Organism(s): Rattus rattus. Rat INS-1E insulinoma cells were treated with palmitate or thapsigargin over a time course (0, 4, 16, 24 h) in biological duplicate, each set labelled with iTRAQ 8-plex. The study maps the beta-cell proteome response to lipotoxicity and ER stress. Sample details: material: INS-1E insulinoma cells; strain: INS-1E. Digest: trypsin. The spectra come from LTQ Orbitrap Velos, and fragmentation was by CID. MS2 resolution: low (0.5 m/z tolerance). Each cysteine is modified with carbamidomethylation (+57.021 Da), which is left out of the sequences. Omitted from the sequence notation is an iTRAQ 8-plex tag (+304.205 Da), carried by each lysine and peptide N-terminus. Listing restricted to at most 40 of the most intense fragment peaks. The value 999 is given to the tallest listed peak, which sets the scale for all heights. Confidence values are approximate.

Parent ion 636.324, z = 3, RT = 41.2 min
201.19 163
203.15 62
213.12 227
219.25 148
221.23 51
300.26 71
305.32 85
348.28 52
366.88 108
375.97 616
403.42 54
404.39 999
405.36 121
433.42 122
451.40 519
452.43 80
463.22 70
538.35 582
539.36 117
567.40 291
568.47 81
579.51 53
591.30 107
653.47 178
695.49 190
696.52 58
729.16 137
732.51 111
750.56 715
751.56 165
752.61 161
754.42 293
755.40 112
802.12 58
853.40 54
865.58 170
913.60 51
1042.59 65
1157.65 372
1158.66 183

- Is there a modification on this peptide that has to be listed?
  Yes, specifically dioxidation on W4.

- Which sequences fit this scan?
  #1 VYQW[Dioxidation]EDPDSK: fairly high, 90%

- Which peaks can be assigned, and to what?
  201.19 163 none
203.15 62 none
213.12 227 none
219.25 148 none
221.23 51 none
300.26 71 none
305.32 85 none
348.28 52 b(3) 2+
366.88 108 none
375.97 616 y(4) 2+
403.42 54 none
404.39 999 b(1)
405.36 121 b(1) isotope
433.42 122 y(5) 2+ or y(1)-H2O
451.40 519 y(1)
452.43 80 y(1) isotope
463.22 70 none
538.35 582 y(2)
539.36 117 y(2) isotope
567.40 291 b(2)
568.47 81 b(2) isotope
579.51 53 b(6) 2+
591.30 107 none
653.47 178 y(3)
695.49 190 b(3)
696.52 58 b(3) isotope
729.16 137 b(9) 2+
732.51 111 y(4)-H2O
750.56 715 y(4)
751.56 165 y(4) isotope
752.61 161 none
754.42 293 none
755.40 112 none
802.12 58 none
853.40 54 none
865.58 170 y(5)
913.60 51 b(4)
1042.59 65 b(5)
1157.65 372 b(6)
1158.66 183 b(6) isotope

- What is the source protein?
  Fatty acid synthase (Fasn, P12785, Rattus norvegicus), residues 958 to 967.

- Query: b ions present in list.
  b1, b2, b3, b4, b5, b6 and b9.

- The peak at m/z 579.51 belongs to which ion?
  You are looking at b(6) 2+ at m/z 579.51, which corresponds to the first 6 residues (VYQWED), charge 2+.

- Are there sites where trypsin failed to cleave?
  No.